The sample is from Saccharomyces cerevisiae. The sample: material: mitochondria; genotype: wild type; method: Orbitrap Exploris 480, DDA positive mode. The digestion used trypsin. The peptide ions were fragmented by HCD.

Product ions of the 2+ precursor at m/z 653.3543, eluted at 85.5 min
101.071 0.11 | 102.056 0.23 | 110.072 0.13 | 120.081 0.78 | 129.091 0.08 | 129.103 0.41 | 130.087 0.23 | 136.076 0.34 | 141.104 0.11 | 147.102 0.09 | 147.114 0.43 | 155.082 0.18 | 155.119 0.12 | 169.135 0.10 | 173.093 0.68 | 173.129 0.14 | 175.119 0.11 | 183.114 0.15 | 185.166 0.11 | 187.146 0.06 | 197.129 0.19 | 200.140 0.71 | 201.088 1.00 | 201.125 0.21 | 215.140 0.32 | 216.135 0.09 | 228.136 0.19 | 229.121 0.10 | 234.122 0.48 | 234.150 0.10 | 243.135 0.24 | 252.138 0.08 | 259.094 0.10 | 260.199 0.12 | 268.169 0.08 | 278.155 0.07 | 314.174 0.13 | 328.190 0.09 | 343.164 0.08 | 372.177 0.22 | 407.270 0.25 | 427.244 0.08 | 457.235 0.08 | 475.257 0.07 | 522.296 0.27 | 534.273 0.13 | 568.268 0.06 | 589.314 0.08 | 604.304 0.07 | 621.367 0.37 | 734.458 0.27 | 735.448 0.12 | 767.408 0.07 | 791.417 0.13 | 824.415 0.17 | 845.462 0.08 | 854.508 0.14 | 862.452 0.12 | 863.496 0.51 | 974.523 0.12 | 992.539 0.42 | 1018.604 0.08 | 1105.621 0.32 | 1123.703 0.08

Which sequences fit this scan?
AELEEIVDFLK (confidence 0.99)

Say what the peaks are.
b2 201.088, F immonium 120.081, a2 173.093, y7 863.496, y1 147.114, y8 992.539, y1-H2O 129.103, y5 621.367, internal EL-CO 215.140, y9 1105.621, y6 734.458, y4 522.296, y3 407.270, internal EL 243.135, E immonium 102.056, y1-NH3 130.087, internal ELE 372.177, b3 314.174, y8-H2O 974.523, y2 260.199, internal EE 259.094, internal IVD 328.190, internal EIVD 457.235, internal IVDF 475.257